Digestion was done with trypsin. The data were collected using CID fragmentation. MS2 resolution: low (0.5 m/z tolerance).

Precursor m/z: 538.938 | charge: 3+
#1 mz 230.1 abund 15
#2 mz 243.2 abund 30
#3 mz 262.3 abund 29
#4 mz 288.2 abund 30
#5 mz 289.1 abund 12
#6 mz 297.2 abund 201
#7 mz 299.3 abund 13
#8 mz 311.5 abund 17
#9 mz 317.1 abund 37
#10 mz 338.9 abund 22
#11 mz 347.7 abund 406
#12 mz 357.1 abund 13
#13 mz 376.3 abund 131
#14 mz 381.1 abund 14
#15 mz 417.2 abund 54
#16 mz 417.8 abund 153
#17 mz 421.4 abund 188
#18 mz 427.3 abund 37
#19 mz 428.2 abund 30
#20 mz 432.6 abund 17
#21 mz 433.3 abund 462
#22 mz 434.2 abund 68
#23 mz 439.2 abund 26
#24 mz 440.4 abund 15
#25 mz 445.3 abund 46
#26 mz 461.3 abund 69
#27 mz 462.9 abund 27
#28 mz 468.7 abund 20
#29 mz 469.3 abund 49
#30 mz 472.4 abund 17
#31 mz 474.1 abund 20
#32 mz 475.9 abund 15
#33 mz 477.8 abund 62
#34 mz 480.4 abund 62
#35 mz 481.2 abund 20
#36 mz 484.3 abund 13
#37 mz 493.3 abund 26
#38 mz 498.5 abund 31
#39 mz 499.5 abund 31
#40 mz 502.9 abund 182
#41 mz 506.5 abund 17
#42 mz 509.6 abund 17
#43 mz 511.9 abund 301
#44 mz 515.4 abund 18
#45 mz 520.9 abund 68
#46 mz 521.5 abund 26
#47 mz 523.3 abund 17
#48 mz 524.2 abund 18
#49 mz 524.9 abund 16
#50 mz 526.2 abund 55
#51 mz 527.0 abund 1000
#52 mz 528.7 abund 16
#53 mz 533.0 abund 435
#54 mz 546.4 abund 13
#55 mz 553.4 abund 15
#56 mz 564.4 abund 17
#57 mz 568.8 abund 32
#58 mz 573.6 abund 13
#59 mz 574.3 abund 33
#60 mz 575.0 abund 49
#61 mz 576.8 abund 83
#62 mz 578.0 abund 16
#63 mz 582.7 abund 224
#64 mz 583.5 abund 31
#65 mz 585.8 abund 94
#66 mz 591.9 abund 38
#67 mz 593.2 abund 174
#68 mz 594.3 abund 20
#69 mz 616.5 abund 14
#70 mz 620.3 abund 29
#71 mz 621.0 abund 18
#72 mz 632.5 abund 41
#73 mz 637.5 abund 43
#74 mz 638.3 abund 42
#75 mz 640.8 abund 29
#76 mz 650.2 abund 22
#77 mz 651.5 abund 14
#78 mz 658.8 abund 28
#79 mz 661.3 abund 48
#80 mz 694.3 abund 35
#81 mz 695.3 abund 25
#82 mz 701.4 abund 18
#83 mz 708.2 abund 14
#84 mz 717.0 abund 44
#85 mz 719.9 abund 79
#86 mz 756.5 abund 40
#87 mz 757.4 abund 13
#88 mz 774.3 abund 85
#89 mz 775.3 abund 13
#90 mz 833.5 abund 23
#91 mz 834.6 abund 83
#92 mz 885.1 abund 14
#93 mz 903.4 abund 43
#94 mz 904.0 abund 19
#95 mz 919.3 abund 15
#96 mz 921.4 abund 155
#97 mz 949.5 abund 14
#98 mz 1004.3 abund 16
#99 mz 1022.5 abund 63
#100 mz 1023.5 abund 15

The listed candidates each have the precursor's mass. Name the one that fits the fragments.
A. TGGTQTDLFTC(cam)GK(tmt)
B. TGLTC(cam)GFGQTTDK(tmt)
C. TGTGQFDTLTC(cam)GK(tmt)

A
How many b and y ions match? 18 for A, 5 for B and 16 for C.

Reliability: 0.99
Ions assigned: 433.3 -> y2; 533.0 -> precursor-18^3; 347.7 -> y4^2; 511.9 -> b10^2; 582.7 -> b11-18^2; 297.2 -> y3^2; 421.4 -> y5^2; 502.9 -> b10-18^2; 593.2 -> y3; 921.4 -> b9; 376.3 -> y1; 585.8 -> y8^2; 774.3 -> b8; 576.8 -> y8-18^2; 434.2 -> y2 isotope; 1022.5 -> b10; 477.8 -> y6^2; 661.3 -> b7; 445.3 -> b5; 903.4 -> b9-18; 317.1 -> b4; 694.3 -> y4; 620.3 -> b12^2; 594.3 -> y3 isotope; 1023.5 -> b10 isotope; 775.3 -> b8 isotope